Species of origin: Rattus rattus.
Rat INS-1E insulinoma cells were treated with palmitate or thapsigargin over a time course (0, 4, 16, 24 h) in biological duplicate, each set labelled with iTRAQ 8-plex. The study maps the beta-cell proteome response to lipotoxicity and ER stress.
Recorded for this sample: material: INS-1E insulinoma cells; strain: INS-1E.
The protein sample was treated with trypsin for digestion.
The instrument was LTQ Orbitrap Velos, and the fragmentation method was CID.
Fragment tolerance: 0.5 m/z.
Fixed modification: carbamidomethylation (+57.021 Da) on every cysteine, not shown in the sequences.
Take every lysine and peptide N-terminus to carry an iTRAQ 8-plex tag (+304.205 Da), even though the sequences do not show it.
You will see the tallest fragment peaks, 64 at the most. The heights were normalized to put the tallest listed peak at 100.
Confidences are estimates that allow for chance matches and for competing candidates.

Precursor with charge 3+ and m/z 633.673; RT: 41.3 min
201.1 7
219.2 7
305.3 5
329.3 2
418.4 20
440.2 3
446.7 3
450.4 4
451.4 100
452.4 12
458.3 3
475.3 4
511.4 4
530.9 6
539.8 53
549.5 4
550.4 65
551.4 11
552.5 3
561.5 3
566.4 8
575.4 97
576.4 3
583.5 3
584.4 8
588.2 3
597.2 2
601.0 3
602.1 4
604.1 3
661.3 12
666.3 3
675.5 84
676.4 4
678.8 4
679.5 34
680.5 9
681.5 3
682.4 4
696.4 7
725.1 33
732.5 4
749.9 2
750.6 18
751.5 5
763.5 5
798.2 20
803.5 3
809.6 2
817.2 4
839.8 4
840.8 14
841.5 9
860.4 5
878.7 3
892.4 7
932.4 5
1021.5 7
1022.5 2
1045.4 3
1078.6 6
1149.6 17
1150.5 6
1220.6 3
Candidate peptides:
1. LGCQEEGAAEVK 99%
Modifications: only the fixed ones
Molecular formula: C66[13C]14H135N21[15N]2O27S
Matched intensity: 77%
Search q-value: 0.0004
Matched peaks:
b1: 418.4
y1: 451.4
y1 isotope: 452.4
b2: 475.3
b6++: 511.4
b7-H2O++: 530.9
b7++: 539.8
y2: 550.4
y2 isotope: 551.4
b8-H2O++: 566.4
b8++: 575.4
b10++: 675.5
y3: 679.5
y3 isotope: 680.5
b11++: 725.1
y4: 750.6
y4 isotope: 751.5
b4: 763.5
y6: 878.7
b5: 892.4
b6: 1021.5
b6 isotope: 1022.5
b7: 1078.6
b8: 1149.6
b8 isotope: 1150.5
b9: 1220.6